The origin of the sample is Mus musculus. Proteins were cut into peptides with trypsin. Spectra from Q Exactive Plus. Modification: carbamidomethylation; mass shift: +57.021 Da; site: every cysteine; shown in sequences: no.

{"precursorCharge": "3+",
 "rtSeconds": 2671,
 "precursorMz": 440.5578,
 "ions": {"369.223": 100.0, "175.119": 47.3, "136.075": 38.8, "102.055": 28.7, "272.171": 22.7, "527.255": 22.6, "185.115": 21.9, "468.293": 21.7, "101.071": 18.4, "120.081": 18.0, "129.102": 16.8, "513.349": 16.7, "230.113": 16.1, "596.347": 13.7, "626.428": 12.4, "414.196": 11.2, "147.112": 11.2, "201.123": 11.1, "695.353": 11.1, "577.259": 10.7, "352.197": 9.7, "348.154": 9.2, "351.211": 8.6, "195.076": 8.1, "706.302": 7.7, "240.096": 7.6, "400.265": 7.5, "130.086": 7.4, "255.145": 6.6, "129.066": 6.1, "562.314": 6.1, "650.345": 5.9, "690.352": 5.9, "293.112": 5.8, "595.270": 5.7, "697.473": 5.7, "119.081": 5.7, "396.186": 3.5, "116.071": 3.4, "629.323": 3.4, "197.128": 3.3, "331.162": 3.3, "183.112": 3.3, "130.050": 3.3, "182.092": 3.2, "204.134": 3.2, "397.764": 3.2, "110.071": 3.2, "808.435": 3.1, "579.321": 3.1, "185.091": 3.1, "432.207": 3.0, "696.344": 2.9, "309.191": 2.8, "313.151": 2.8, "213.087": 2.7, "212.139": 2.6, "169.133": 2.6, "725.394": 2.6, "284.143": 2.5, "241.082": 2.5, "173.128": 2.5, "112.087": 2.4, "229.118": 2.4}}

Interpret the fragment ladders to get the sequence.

The neutral mass calculated from the precursor m/z 440.5578 and charge 3+ is 1318.652 Da.

The y series is read from the C-terminus and starts from water plus a proton (19.018):
y1 175.119: +156.101 = R
y2 272.171: +97.052 = P
y3 369.223: +97.052 = P
y4 468.293: +99.070 = V
y5 596.347: +128.054 = Q
y6 725.394: +129.047 = E
Subtract the last y ion from the whole peptide (MH+): 594.26 = an unassigned stretch

We read the b series from the N-terminus, starting from a proton (1.007):
b2 230.113: +229.106 = a gap that fits Q + T (order open)
b3 331.162: +101.049 = T
b4 432.207: +101.045 = T
b5 595.270: +163.063 = Y

Sequence with mass gaps: [229.106]TTYEQVPPR.

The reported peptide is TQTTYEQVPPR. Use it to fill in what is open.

The gap of 229.106 is TQ, calculated 229.106.
Total: 1318.652 Da calculated, 1318.652 Da from the precursor.

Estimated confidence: 0.99
Assigned peaks:
| m/z | ion |
|---|---|
| 101.07 | immonium Q |
| 102.06 | immonium E |
| 112.09 | immonium R-NH3 |
| 136.08 | immonium Y |
| 169.13 | int(VP-CO) |
| 175.12 | y1 |
| 185.12 | y3^2+ |
| 197.13 | int(VP) |
| 213.09 | b2-NH3 |
| 230.11 | b2 |
| 255.15 | y2-NH3 |
| 272.17 | y2 |
| 293.11 | int(YE) |
| 313.15 | b3-H2O |
| 331.16 | b3 |
| 351.21 | y3-H2O |
| 352.20 | y3-NH3 |
| 369.22 | y3 |
| 414.20 | b4-H2O |
| 432.21 | b4 |
| 468.29 | y4 |
| 577.26 | b5-H2O |
| 579.32 | y5-NH3 |
| 595.27 | b5 |
| 596.35 | y5 |
| 706.30 | b6-H2O |
| 725.39 | y6 |
Another precursor seems to contribute: RPGTDPALLKPR (3+, m/z 440.93): y3 400.27, y4 513.35, b5 527.26, y6 697.47, b8 808.44